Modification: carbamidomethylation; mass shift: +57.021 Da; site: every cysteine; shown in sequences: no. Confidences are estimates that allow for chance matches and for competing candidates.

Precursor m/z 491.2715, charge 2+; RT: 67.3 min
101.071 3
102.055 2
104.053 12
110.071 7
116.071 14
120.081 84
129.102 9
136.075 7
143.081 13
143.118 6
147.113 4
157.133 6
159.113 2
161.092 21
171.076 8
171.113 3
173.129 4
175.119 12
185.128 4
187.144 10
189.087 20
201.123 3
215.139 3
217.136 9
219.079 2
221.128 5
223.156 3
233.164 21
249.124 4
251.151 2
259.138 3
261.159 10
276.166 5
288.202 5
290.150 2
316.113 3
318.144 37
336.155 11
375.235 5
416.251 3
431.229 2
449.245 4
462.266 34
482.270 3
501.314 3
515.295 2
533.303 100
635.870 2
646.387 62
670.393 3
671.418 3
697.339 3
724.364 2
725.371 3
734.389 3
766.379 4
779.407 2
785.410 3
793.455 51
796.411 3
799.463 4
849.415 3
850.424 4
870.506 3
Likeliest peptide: STFLASVTR
Est. probability: 99%
Precursor error: -0.7 ppm
Backbone bonds with an ion: 7 of 8
Neutral mass: 980.528 Da
Interpreted peaks: immonium F at 120.081, int. LA-CO at 157.133, a2 at 161.092, b2-H2O at 171.076, int. VT-CO at 173.129, y1 at 175.119, int. LA at 185.128, b2 at 189.087, int. VT at 201.123, int. TF-CO at 221.128, int. FL-CO at 233.164, int. TF at 249.124, y2-NH3 at 259.138, int. FL at 261.159, y2 at 276.166, b3-H2O at 318.144, b3 at 336.155, y3 at 375.235, b4-H2O at 431.229, y4 at 462.266, precursor-H2O 2+ at 482.270, y5-H2O at 515.295, y5 at 533.303, y6 at 646.387, y7 at 793.455

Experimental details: Cleaved with trypsin. Spectra from Orbitrap Exploris 480, fragmentation method HCD.